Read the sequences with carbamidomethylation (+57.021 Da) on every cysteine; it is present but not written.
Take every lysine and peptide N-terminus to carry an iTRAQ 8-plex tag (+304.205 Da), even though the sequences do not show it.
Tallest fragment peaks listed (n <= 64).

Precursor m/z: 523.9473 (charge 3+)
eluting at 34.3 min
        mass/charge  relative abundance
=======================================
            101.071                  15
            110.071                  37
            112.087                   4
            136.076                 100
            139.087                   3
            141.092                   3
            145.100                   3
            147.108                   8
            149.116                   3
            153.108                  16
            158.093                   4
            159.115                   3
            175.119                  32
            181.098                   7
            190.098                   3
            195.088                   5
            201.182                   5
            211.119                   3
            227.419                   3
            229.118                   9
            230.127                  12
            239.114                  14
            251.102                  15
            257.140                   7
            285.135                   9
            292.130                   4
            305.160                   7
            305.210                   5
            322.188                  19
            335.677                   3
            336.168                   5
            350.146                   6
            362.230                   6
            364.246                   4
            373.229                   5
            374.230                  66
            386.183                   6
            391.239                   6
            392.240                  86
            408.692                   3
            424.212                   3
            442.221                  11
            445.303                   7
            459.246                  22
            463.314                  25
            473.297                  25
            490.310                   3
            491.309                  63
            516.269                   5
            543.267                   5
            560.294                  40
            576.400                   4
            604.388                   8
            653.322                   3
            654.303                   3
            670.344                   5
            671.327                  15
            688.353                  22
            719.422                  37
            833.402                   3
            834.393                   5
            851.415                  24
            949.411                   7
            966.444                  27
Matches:
1. SVIDYQTHFR (0.99)
Modified residues: only the fixed ones
Formula: C64[13C]7H108N19[15N]O20
Theoretical neutral mass: 1568.8254 Da
Explained intensity: 78%
Cleavages seen: 9 of 9
Peak labels: [(101.071, "immonium Q"), (110.071, "immonium H"), (112.087, "immonium R-NH3"), (136.076, "immonium Y"), (158.093, "y1-NH3"), (175.119, "y1"), (211.119, "TH-CO internal"), (229.118, "ID internal"), (230.127, "y3^2"), (239.114, "TH internal"), (257.140, "HF-CO internal"), (285.135, "HF internal"), (292.130, "YQ internal"), (305.160, "y2-NH3"), (305.210, "tag ion"), (322.188, "y2"), (335.677, "y5-H2O^2"), (336.168, "y5-NH3^2"), (364.246, "a1"), (386.183, "THF internal"), (392.240, "b1"), (442.221, "y3-NH3"), (459.246, "y3"), (463.314, "a2"), (473.297, "b2-H2O"), (491.309, "b2"), (543.267, "y4-NH3"), (560.294, "y4"), (576.400, "a3"), (670.344, "y5-H2O"), (671.327, "y5-NH3"), (688.353, "y5"), (719.422, "b4"), (833.402, "y6-H2O"), (834.393, "y6-NH3"), (851.415, "y6"), (949.411, "y7-NH3"), (966.444, "y7")]

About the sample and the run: The sample was taken from Capra hircus. The sample: strain: Anhui white goat; material: ovary; itraq mix: prepubertal and pubertal ovaries. The proteins were cleaved with trypsin. Acquisition was done on Q Exactive HF.